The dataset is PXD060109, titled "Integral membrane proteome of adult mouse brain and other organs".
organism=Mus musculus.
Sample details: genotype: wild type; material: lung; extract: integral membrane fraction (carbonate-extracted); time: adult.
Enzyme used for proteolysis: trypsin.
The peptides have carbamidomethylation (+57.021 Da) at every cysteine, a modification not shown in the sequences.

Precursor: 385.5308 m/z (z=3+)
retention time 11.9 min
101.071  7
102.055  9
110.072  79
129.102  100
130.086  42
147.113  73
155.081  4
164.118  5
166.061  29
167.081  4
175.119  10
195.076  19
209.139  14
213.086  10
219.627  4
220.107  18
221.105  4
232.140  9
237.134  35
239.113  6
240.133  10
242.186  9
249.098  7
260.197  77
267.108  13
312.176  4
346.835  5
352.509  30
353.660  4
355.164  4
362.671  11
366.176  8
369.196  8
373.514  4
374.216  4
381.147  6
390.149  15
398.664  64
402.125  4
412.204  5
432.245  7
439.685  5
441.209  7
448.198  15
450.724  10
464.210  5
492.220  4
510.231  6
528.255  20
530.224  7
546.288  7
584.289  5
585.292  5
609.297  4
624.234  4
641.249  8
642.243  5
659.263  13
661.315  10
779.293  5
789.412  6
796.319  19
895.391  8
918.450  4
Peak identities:
147.113: y(1)
260.197: y(2)
432.245: y(4)
546.288: y(5)
661.315: y(6)
789.412: y(7)
918.450: y(8)
528.255: y(9) 2+
352.509: y(9) 3+
237.134: b(2)
366.176: b(3)
609.297: b(5)
895.391: b(8)
448.198: b(8) 2+
129.102: y(1)-H2O
130.086: y(1)-NH3
242.186: y(2)-H2O
450.724: y(8)-H2O 2+
353.660: b(6)-NH3 2+
439.685: b(8)-NH3 2+
209.139: a(2)
239.113: internal HE-CO
249.098: internal HE-H2O
267.108: internal HE
402.125: internal DNGD
510.231: internal HEKD
102.055: imm E
110.072: imm H
Call: VHEKDNGDIK - 99%
Molecular formula: C48H79N15O18 | Calculated mass: 1153.5728 Da | Error: -1.9 ppm | Backbone bonds with an ion: 8 of 9 | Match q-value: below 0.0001